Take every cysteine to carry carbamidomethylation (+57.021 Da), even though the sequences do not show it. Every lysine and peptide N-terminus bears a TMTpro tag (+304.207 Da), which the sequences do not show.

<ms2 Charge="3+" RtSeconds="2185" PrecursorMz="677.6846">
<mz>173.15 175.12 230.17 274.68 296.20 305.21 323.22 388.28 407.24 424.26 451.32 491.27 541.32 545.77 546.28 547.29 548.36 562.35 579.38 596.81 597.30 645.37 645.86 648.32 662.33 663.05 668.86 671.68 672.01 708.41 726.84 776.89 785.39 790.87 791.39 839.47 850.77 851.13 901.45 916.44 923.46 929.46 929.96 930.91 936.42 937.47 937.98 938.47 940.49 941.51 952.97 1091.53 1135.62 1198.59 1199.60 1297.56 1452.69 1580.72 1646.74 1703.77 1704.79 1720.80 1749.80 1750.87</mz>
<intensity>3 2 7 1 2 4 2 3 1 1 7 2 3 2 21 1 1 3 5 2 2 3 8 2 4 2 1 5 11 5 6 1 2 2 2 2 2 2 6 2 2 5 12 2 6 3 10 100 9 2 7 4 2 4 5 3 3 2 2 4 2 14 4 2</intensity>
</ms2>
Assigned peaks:
* 274.68 = b2 2+
* 305.21 = intact tag
* 451.32 = y1
* 546.28 = b6 2+
* 548.36 = b2
* 562.35 = y2-NH3
* 579.38 = y2
* 596.81 = b7 2+
* 662.33 = b8 2+
* 671.68 = p-H2O 3+
* 672.01 = p-NH3 3+
* 708.41 = y3
* 726.84 = b9 2+
* 790.87 = b10 2+
* 839.47 = y4
* 940.49 = y5
* 1091.53 = b6
* 1452.69 = b9
* 1580.72 = b10
Leading candidate: SRWNQDTMEQK (0.99)
PTMs: only the fixed ones
Precursor error: -8.9 ppm
Matched intensity: 27%

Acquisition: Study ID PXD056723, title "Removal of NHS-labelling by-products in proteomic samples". Species in the dataset: Homo sapiens and Bos taurus. Recorded for this sample: strain: Expi293; material: cell line tryptic peptides; treatment: Tris quench. Cleaved with trypsin. The measurements used Orbitrap Ascend as the mass spectrometer and HCD for fragmentation.